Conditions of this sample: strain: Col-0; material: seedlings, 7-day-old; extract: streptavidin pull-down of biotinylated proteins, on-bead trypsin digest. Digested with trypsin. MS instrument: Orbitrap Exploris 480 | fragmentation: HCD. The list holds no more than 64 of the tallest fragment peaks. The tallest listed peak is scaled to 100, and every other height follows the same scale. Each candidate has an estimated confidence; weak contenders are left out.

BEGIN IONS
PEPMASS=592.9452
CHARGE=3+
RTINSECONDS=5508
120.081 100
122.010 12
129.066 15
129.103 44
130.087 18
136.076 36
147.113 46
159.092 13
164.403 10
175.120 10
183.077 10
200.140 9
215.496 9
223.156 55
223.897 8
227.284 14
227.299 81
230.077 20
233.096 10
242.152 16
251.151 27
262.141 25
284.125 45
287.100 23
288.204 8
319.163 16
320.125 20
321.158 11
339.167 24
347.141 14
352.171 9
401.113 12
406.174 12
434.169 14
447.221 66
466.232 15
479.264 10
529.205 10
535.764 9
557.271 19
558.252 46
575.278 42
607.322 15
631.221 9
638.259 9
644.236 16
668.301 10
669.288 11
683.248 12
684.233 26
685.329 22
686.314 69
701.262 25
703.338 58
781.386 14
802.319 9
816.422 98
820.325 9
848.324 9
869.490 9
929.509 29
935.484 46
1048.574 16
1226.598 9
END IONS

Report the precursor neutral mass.
1775.814 Da, found by subtracting 1.00728 from the m/z and multiplying the difference by 3.

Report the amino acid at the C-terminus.
Lysine, symbol K.

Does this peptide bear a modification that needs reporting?
Yes, it is modified: cyclisation to pyroglutamate on the N-terminus.

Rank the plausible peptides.
[-17.0265]-QATMNDGFILQQGQDK, probability 99%

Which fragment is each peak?
immonium F	120.081
y(7)+	816.422
y(6)-NH3+	686.314
y(4)+	447.221
y(6)+	703.338
y(1)+	147.113
y(5)-NH3+	558.252
b(3)+	284.125
y(1)-H2O+	129.103
y(5)+	575.278
y(8)+	929.509
b(7)-NH3+	684.233
y(2)+	262.141
b(7)+	701.262
internal NDG	287.100
y(6)-H2O+	685.329
internal DGF	320.125
internal ND	230.077
y(5)-H2O+	557.271
y(1)-NH3+	130.087
b(6)+	644.236
internal LQ	242.152
internal TMN	347.141
internal NDGF	434.169
b(7)-H2O+	683.248
b(2)+	183.077
b(5)+	529.205
internal TM	233.096
y(6)++	352.171
b(8)+	848.324

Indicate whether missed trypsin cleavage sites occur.
No missed cleavages.